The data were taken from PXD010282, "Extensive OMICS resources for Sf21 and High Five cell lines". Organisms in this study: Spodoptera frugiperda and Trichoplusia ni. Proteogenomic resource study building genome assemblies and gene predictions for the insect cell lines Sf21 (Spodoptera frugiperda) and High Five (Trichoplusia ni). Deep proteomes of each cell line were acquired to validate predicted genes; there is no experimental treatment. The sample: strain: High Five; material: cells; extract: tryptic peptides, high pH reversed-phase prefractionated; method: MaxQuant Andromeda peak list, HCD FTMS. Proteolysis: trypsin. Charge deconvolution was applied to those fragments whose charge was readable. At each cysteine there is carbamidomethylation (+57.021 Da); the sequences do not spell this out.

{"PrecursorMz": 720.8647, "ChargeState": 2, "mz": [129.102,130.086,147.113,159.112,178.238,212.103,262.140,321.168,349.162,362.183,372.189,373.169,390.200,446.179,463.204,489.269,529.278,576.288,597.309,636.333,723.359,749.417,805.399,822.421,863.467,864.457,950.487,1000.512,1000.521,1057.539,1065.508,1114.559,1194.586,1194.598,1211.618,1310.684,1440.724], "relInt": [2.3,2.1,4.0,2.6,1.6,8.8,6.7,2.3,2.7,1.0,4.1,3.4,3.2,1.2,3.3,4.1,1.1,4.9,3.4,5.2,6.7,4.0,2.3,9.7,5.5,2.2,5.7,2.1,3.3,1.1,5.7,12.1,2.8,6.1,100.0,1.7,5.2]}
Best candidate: (carb)-SVPGGHNLFVQDK (high)
Monoisotopic mass: 1439.7157 Da
Precursor mass error: -0.6 ppm
Matched intensity: 81%
Neutral mass: 1439.715 Da
Order taken from the database: none
Assignments: 129.10 = y1-H2O, 130.09 = y1-NH3, 147.11 = y1, 212.10 = b2-H2O, 262.14 = y2, 349.16 = int(PGGH), 372.19 = y3-H2O, 373.17 = y3-NH3, 390.20 = y3, 463.20 = int(PGGHN), 489.27 = y4, 529.28 = y9++, 576.29 = int(PGGHNL), 597.31 = y11-H2O++, 636.33 = y5, 749.42 = y6, 805.40 = b8, 863.47 = y7, 1000.52 = y8, 1057.54 = y9, 1114.56 = y10, 1194.59 = y11-NH3, 1211.62 = y11, 1310.68 = y12, 1440.72 = prec